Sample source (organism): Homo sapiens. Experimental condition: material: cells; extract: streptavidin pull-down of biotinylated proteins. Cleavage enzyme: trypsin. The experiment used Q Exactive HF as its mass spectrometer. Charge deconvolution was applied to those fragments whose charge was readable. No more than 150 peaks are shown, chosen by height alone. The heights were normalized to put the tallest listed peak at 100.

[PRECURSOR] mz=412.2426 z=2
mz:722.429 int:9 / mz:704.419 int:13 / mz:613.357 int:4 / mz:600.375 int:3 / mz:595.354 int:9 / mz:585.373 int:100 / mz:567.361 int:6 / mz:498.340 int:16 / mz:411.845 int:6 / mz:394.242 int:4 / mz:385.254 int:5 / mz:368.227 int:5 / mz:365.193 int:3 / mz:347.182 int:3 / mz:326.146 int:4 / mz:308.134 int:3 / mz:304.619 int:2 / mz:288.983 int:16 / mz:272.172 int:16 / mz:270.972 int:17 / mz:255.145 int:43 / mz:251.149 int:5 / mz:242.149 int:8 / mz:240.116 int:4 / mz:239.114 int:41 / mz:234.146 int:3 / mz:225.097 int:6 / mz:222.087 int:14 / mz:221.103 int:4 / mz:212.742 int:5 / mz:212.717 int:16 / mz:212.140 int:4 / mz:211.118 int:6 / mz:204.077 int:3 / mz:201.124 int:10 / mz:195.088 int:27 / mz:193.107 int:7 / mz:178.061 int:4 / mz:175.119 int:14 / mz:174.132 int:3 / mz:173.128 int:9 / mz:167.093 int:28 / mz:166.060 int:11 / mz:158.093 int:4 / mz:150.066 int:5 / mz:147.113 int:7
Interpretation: THSIIPR, confident, 99%
PTMs: none
Order taken from the database: none
Annotation: 158.093 = y_1-NH3+; 173.128 = int SI-CO; 174.132 = int SI-CO M+1; 175.119 = y_1+; 201.124 = int SI; 211.118 = a_2+; 221.103 = b_2-H2O+; 225.097 = int HS; 239.114 = b_2+; 240.116 = b_2+ M+1; 255.145 = y_2-NH3+; 272.172 = y_2+; 308.134 = b_3-H2O+; 326.146 = b_3+; 368.227 = y_3-NH3+; 385.254 = y_3+; 498.340 = y_4+; 567.361 = y_5-H2O+; 585.373 = y_5+; 704.419 = y_6-H2O+; 722.429 = y_6+